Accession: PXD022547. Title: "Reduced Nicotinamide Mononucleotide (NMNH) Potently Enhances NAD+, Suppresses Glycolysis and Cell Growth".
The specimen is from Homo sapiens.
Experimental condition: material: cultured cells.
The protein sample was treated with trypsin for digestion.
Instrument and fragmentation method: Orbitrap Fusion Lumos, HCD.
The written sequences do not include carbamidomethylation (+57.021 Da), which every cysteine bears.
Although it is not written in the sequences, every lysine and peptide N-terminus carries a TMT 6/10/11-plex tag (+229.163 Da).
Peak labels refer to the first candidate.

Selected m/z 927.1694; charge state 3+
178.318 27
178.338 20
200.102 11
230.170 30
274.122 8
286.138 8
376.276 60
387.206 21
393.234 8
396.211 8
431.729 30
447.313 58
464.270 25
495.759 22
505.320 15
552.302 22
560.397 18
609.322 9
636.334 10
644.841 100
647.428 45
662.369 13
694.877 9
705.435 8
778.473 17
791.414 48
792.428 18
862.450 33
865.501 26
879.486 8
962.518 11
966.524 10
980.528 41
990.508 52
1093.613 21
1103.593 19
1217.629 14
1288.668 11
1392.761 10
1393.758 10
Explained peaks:
ion	m/z
y1 +K	376.28
y2 +A	447.31
y3 +L	560.40
y4 +S	647.43
y5 +M	778.47
y6 +S	865.50
y7 +D	980.53
y8 +I	1093.61
y11 +DAL	1392.76
b1 +Y	393.23
b2 +A	464.27
b4 +PT	662.37
b5 +E	791.41
b6 +A	862.45
b7 +Q	990.51
b8 +L	1103.59
b9 +N	1217.63
b10 +A	1288.67
y7-H2O	962.52
internal AQ	200.10
internal AVD	286.14
intact tag	230.17
y11 iso1	1393.76
Suggested sequence: YAPTEAQLNAVDALIDSMSLAK (very strong)
Modifications: only the fixed ones
Precursor error: -0.6 ppm
Cleavages seen: 18 of 21
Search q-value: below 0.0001
Protein: X-ray repair cross-complementing protein 5 (XRCC5, P13010)
Position in protein: 444-465
Precursor neutral mass: 2778.486 Da
Residues whose order the peaks leave open: P3-T4, D12-L14